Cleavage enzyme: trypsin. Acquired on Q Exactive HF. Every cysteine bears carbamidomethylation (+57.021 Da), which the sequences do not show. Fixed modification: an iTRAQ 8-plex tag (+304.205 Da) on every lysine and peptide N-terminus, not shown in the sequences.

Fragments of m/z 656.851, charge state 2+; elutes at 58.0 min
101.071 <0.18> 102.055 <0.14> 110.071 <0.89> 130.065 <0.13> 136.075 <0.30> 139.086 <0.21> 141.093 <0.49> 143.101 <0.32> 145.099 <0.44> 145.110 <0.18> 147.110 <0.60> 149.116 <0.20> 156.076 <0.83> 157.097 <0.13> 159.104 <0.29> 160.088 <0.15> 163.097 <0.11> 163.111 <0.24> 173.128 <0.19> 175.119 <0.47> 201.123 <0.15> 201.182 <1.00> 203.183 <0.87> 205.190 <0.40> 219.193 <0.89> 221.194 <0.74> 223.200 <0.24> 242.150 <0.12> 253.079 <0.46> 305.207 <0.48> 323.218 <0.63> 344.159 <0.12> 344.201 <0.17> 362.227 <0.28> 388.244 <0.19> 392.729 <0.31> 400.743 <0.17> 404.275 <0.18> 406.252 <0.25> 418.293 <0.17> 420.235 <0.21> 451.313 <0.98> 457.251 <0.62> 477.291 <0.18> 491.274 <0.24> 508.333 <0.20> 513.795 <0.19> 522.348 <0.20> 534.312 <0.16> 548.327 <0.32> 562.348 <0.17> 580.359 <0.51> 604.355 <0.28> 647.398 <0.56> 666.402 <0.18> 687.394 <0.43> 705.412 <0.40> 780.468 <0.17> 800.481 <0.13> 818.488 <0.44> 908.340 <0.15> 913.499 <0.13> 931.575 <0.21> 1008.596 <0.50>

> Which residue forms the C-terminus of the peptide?
Histidine, H.

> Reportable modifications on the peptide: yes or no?
The answer is no.

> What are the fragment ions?
156.076 y(1); 362.227 b(1); 534.312 b(3); 647.398 b(4); 392.729 b(5)²⁺; 913.499 b(6); 457.251 b(6)²⁺; 513.795 b(7)²⁺; 102.055 Imm-E; 110.071 Imm-H; 305.207 cleaved tag

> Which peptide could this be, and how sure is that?
GTAIHELMH [99%]

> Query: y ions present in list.
y1.

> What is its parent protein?
Metalloendopeptidase (C7M84_020532, A0A3R7QAF3), residues 147 to 155.